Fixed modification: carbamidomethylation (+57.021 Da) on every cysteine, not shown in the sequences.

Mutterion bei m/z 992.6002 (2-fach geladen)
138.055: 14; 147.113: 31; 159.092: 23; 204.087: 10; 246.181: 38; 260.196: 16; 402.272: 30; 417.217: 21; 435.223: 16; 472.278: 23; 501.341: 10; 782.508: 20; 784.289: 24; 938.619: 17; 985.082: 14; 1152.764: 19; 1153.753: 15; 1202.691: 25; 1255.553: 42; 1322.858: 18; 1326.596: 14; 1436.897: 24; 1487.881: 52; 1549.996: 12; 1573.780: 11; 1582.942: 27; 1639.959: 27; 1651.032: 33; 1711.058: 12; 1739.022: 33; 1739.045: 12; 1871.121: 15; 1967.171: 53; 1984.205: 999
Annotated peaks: 147.113: y1 | 246.181: y2 | 402.272: y4 | 501.341: y5 | 782.508: y8 | 938.619: y9 | 1152.764: y11 | 1322.858: y13 | 1436.897: y14 | 1549.996: y15 | 1651.032: y16 | 1871.121: y18 | 435.223: b4 | 1202.691: b11 | 1582.942: b15 | 1639.959: b16 | 1739.022: b17 | 417.217: b4-H2O | 1984.205: parent
Shortlist:
1. IGYTLNGITLRPALVGVVK (0.99)
Modified residues: none | Elemental formula: C92H158N24O24 | Calculated monoisotopic mass: 1983.1881 Da | Cleavages seen: 13 of 18 | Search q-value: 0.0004 | Protein's organism: Nematostella vectensis | Order not shown by the fragments: G2-Y3, G7-I8, T9-L10, P12-L14

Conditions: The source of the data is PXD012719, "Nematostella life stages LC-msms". Organism of origin: Nematostella vectensis. Enzymatic digestion was performed using trypsin. Spectra from Q Exactive. These are deconvoluted peaks, so an ion of higher charge, the precursor included, can appear at its 1+ m/z.